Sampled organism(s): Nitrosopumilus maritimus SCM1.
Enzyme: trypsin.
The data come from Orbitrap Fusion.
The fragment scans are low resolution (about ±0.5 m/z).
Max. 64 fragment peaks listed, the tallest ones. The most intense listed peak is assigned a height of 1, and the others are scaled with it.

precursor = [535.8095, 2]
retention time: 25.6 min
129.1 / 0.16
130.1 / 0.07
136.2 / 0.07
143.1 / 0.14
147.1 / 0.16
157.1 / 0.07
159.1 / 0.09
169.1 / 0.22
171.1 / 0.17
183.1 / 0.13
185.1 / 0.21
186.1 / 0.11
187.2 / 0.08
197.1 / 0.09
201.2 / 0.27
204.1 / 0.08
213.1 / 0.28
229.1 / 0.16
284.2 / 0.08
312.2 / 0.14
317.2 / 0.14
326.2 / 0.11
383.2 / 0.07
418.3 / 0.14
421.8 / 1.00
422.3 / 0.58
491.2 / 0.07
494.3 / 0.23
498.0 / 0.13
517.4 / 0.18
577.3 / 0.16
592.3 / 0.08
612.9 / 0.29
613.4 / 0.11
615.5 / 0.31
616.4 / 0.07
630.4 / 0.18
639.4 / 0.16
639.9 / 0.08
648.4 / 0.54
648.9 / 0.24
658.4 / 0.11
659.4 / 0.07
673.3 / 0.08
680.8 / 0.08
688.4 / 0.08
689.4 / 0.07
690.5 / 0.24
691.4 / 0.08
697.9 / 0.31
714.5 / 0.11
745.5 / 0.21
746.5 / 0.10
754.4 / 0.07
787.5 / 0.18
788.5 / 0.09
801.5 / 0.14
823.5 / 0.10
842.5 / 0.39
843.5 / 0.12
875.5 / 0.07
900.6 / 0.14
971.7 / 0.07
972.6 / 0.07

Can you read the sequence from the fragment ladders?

Precursor (2+) at m/z 535.8095: neutral mass 1069.604 Da.

From the C-terminus, the y series, with water plus one proton (19.018) as its origin:
y1 147.1: +128.1 = K/Q
y2 204.1: +57.0 = G
y3 317.2: +113.1 = L/I
y4 418.3: +101.1 = T
y5 517.4: +99.1 = V
y6 630.4: +113.0 = L/I
y7 745.5: +115.1 = D
y8 842.5: +97.0 = P
Whole peptide (MH+) minus the last y ion: 228.1 = a gap (could be D + L/I, or E + V, or M + P, or N + N, in either order)

b ladder (N-terminus first), start = proton (1.007):
b2 229.1: +228.1 = a gap (could be D + L/I, or E + V, or M + P, or N + N, in either order)
b3 326.2: +97.1 = P
b(n) 754.4: +428.2 = unidentified residues
Remainder from the last b ion to MH+ minus water: 298.2 = unidentified residues

So far the sequence reads [228.1]PDLVTLG(K/Q), with masses in place of the unread parts. I and L are not distinguished.

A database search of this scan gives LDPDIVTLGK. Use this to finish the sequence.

228.1 Da is LD, whose residues add up to 228.111.
Its calculated mass is 1069.602 Da, and the precursor gives 1069.604.

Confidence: high
Peak identities: y1-H2O = 129.1; y1 = 147.1; a2 = 201.2; y2 = 204.1; b2 = 229.1; y3 = 317.2; b3 = 326.2; y4 = 418.3; y8 2+ = 421.8; y5 = 517.4; y6-NH3 = 613.4; y6 = 630.4; y7 = 745.5; y7 iso1 = 746.5; b7 = 754.4; y8 = 842.5; y8 iso1 = 843.5